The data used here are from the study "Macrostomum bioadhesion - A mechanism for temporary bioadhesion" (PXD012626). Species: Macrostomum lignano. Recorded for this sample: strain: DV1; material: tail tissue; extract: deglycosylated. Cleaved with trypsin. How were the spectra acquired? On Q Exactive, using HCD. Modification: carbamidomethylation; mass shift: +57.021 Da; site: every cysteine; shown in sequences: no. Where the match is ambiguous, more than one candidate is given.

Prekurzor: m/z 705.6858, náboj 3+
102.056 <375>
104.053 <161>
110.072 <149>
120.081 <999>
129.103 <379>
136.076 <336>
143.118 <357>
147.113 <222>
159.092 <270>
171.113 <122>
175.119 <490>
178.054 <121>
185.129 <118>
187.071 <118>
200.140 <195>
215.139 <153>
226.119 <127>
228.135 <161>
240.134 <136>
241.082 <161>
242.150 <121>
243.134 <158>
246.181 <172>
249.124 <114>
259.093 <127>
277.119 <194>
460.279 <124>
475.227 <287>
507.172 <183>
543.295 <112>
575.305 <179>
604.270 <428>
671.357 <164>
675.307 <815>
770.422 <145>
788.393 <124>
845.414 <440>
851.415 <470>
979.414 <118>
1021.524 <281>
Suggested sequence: VGMAALQVLEEEGLAENADR
Chance of being right: 90%
Mods: none | Calculated mass: 2114.0314 Da | Error: +2.0 ppm | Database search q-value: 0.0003
Fragment annotation:
imm E 102.056
imm M 104.053
a2 129.103
y1 175.119
internal GLA 242.150
y4 475.227
b6 543.295
y5 604.270
b7 671.357
y6 675.307
b8 770.422
y7 788.393
y8 845.414